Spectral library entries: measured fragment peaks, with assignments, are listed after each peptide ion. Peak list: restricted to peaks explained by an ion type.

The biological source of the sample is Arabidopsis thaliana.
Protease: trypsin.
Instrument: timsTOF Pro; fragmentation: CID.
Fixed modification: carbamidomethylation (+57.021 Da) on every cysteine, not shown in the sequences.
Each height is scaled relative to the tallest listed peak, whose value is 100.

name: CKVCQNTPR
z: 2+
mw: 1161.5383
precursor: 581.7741
Mz: [272.175,289.129,370.191,388.209,572.775,573.259,615.336,758.337,775.360,874.426,1002.535]
intensity: [17,11,8,18,23,12,46,15,100,66,60]
ann: ["y2","b2","b3-H2O","b3","parent-H2O++","parent-NH3++","y5","y6-NH3","y6","y7","y8"]
Certainty: 95%

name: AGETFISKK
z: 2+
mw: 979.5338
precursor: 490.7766
Mz: [362.244,446.257,455.261,475.334,488.214,622.400,723.445,852.491,980.556]
intensity: [56,17,13,58,16,78,98,38,100]
ann: ["y3","y8-H2O++","y8++","y4","b5-H2O","y5","y6","y7","parent"]
Certainty: 99%